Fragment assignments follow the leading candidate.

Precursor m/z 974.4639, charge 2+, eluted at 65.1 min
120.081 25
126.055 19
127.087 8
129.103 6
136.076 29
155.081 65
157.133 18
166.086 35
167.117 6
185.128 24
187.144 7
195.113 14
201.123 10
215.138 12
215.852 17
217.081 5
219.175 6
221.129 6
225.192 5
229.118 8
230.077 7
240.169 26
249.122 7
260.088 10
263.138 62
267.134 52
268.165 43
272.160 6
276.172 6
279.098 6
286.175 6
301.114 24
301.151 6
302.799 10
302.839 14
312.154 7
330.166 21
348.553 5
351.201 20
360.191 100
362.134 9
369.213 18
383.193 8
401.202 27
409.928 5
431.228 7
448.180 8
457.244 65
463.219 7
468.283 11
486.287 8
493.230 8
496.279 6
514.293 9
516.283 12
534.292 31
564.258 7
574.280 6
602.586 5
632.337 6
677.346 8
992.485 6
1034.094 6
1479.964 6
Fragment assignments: y2 (267.134) | b3-H2O (268.165) | y1 (166.086) | y5 (534.292) | immonium Y (136.076) | b4 (401.202) | immonium F (120.081) | b2 (185.128) | int(LTD) (330.166) | a2 (157.133) | int(PGIT) (369.213) | y5-H2O (516.283) | int(SGD) (260.088) | b6 (677.346) | b4-H2O (383.193) | int(TDLY) (493.230) | y2-H2O (249.122) | int(YPGI) (431.228) | int(LTD-H2O) (312.154) | b3 (286.175) | int(GIT) (272.160) | b5-H2O (496.279) | b2-H2O (167.117) | b9 (992.485)
Sequences that fit:
1) ALTDLYDTVSGDYPGITF - 99%
Modified residues: none
Formula: C89H130N18O31
Mass error: -0.9 ppm
Bonds covered: 8 of 17
Protein match: Glutaminase GtaA (ALT_2056, A0AAN6BLF8)
Measured neutral mass: 1946.913 Da
Peptide ends: one end was not made by the enzyme

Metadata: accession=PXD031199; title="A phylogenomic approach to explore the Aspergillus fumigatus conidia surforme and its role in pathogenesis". Sample details: material: conidial surface peptides (trypsin shaving); medium: potato dextrose agar. Enzyme: trypsin. Spectra were acquired on Q Exactive HF.